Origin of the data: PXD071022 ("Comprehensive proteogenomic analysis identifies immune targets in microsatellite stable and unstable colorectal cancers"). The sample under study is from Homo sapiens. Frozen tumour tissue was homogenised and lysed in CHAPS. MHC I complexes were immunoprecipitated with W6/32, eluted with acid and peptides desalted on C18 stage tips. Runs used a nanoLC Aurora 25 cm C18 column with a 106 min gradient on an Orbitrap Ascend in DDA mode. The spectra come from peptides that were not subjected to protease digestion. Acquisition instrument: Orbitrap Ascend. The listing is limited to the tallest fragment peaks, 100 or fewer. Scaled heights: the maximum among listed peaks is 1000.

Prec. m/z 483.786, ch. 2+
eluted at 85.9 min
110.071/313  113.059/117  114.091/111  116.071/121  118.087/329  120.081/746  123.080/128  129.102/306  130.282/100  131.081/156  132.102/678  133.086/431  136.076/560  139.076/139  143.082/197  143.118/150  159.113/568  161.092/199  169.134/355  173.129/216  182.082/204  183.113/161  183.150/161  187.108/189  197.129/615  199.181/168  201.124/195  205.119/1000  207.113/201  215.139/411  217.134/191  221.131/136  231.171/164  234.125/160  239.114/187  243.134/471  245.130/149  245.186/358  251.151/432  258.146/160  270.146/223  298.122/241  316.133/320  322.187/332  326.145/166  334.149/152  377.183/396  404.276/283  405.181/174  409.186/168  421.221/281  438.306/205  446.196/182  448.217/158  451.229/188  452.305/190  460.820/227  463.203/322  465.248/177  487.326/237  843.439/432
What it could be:
1. LHAEAISLL (confidence 90%)
Modifications: none
Monoisotopic mass: 965.5546 Da
Matched intensity: 14%
Bonds covered: 5 of 8
From protein: Vacuolar protein sorting-associated protein 11 homolog (VPS11, Q9H270)
Protein positions: 646-654
Observed mass: 965.557 Da
Order taken from the database: L1-H2, A5-S7
Peak annotations:
| m/z | ion |
|---|---|
| 132.102 | y1 |
| 251.151 | b2 |
| 245.186 | y2 |
| 322.187 | b3 |
| 110.071 | immonium H |
| 451.229 | b4 |
| 114.091 | y1-H2O |